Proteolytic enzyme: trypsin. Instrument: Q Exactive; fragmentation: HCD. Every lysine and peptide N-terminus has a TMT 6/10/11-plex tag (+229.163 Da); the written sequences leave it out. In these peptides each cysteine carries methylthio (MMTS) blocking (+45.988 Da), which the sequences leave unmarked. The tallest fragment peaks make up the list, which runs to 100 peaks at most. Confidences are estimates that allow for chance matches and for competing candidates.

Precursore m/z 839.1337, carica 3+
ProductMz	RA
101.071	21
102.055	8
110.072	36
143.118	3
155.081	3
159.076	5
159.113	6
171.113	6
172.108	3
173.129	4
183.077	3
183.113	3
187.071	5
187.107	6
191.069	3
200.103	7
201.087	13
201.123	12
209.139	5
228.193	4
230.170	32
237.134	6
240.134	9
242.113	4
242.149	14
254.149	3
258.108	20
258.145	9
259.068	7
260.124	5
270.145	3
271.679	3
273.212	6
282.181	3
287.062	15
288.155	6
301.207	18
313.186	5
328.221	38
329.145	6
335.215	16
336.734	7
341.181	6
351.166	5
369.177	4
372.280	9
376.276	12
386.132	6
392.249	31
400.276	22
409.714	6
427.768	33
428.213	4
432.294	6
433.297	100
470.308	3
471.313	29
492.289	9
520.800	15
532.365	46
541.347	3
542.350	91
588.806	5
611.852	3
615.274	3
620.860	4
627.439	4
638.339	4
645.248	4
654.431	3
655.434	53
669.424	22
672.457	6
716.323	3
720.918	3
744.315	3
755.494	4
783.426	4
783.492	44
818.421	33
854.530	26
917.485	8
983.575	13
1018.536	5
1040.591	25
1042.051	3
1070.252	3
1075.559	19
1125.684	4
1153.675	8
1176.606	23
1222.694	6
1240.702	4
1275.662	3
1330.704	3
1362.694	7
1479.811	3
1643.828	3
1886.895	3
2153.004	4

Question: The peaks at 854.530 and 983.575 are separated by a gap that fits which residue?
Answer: A residue mass of 129.043, that of glutamate (E), matches the observed gap of 129.045.

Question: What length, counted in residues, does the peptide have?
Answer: Length: 21 residues.

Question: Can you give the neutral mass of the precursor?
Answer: Result 2514.379 Da; calc: (m/z − 1.00728) × 3.

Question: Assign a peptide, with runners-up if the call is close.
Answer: AVAALQAEGLSVTGTVCHVGK
Conf.: very strong, 99%

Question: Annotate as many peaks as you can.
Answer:
Q immonium 101.071
E immonium 102.055
H immonium 110.072
VA-CO internal 143.118
TG internal 159.076
SV-CO internal 159.113
VA internal 171.113
QA-CO internal 172.108
LS-CO internal 173.129
AE-H2O internal 183.077
LS-H2O internal 183.113
EG internal 187.071
SV internal 187.107
QA internal 200.103
AE internal 201.087
LS internal 201.123
HV-CO internal 209.139
whole tag 230.170
HV internal 237.134
GLS-H2O internal 240.134
TGT-H2O internal 242.113
LQ internal 242.149
AEG internal 258.108
GLS internal 258.145
CH-CO internal 259.068
TGT internal 260.124
SVT-H2O internal 270.145
a1 273.212
CH internal 287.062
SVT internal 288.155
b1 301.207
ALQ internal 313.186
QAE internal 329.145
y4^2+ 335.215
a2 372.280
y1 376.276
VCH internal 386.132
b2 400.276
y5^2+ 409.714
y2 433.297
b3 471.313
y3 532.365
b4 542.350
y9^2+ 588.806
a5 627.439
y10^2+ 638.339
b5 655.434
y4 669.424
a6 755.494
b6 783.492
y5 818.421
b7 854.530
y6 917.485
b8 983.575
y7 1018.536
b9 1040.591
b19^2+ 1042.051
y8 1075.559
a10 1125.684
b10 1153.675
y9 1176.606
b11-H2O 1222.694
b11 1240.702
y10 1275.662
y11 1362.694

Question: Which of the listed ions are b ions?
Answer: b1, b2, b3, b4, b5, b6, b7, b8, b9, b10, b11 and b19.

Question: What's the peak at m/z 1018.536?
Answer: The ion y7 gives the peak at m/z 1018.536; it corresponds to the last 7 residues (TVCHVGK), charge 1+.

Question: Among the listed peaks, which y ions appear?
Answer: y1, y2, y3, y4, y5, y6, y7, y8, y9, y10 and y11.